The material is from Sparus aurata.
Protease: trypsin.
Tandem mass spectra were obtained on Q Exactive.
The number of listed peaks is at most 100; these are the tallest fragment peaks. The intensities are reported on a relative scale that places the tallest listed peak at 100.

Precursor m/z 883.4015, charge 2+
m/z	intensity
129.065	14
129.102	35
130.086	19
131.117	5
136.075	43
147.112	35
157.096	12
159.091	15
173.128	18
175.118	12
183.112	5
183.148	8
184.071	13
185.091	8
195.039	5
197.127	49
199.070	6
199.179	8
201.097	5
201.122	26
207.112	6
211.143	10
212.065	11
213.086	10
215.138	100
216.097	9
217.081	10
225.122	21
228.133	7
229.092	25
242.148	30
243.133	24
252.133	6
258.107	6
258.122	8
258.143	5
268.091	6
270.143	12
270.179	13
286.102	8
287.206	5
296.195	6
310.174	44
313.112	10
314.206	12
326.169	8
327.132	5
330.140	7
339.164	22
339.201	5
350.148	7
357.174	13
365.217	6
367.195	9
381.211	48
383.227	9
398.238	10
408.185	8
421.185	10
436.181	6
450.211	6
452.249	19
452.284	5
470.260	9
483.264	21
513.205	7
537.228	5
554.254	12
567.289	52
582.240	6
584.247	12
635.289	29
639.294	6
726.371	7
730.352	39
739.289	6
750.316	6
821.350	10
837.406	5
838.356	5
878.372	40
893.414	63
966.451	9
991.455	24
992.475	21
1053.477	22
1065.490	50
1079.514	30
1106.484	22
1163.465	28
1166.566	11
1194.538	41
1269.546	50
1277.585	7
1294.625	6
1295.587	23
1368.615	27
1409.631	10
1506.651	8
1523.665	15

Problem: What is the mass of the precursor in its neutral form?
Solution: Neutral mass: 1764.788 Da; formula: (m/z − 1.00728) × 2.

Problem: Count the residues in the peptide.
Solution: A total of 14 residues.

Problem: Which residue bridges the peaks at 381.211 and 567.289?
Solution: A difference of 186.078 is observed; it matches tryptophan (W), residue mass 186.079.

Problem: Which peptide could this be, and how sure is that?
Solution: EINNTDSVYYWAYK (0.90)

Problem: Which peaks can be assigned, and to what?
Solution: 147.11 is y1, 310.17 is y2, 381.21 is y3, 567.29 is y4, 730.35 is y5, 893.41 is y6, 992.48 is y7, 1079.51 is y8, 1194.54 is y9, 1295.59 is y10, 1409.63 is y11, 1523.67 is y12, 243.13 is b2, 357.17 is b3, 129.10 is y1-H2O, 130.09 is y1-NH3, 1277.59 is y10-H2O, 639.29 is y10-H2O^2+, 1506.65 is y12-NH3, 225.12 is b2-H2O, 339.16 is b3-H2O, 554.25 is b5-H2O, 215.14 is a2, 199.07 is int. TD-H2O, 201.10 is int. NN-CO, 216.10 is int. NT, 217.08 is int. TD, 228.13 is int. IN, 229.09 is int. NN, 258.12 is int. WA, 327.13 is int. YY, 330.14 is int. NNT, 350.15 is int. YW, 421.19 is int. YWA, 584.25 is int. YYWA, 136.08 is immonium Y, 159.09 is immonium W